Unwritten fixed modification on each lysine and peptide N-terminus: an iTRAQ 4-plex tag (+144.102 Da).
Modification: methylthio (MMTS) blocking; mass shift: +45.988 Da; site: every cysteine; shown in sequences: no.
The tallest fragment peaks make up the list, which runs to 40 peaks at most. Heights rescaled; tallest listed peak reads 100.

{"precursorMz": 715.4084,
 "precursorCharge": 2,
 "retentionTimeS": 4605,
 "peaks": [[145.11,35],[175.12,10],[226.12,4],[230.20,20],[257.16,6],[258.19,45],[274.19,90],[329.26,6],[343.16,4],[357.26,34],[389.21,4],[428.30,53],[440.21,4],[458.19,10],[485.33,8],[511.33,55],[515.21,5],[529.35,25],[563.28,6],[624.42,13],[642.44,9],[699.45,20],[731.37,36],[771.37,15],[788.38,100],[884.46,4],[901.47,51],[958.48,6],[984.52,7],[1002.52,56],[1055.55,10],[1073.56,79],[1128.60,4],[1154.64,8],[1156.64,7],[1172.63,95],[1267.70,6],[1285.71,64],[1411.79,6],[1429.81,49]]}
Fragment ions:
y8	788.38
y12	1172.63
y2	274.19
y11	1073.56
y10	1002.52
b4-H2O	511.33
b3	428.30
y9	901.47
precursor	1429.81
b1	258.19
y7	731.37
intact tag	145.11
b2	357.26
b4	529.35
a1	230.20
b6	699.45
y8-NH3	771.37
b5-H2O	624.42
y1	175.12
y11-H2O	1055.55
b5	642.44
y12-H2O	1154.64
y10-H2O	984.52
b11	1156.64
a2	329.26
y2-NH3	257.16
y5	563.28
y9-NH3	884.46
Peptide matches:
* IVATLGPASSDVR, probability 0.99
Modifications: only the fixed ones
Precursor mass error: -2.5 ppm
Explained intensity: 88%
Bond coverage: 9 of 12
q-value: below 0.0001
Source protein: Pyruvate kinase (pyk, A0A2W1K120)
Location: 7-19
Precursor neutral mass: 1428.802 Da

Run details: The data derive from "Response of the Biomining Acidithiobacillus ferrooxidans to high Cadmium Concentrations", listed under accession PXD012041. Sample origin: Acidithiobacillus ferrooxidans ATCC 53993. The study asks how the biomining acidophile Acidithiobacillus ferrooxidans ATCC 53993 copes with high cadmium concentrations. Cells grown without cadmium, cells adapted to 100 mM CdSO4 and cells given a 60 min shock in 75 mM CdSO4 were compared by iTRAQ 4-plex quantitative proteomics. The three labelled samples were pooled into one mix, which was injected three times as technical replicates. Recorded for this sample: strain: ATCC 53993; material: cells; itraq mix: control (114), adapted to 100 mM CdSO4 (115), 60 min shock in 75 mM CdSO4 (116). Digestion enzyme: trypsin. Measurements were performed with TripleTOF 5600 as the instrument.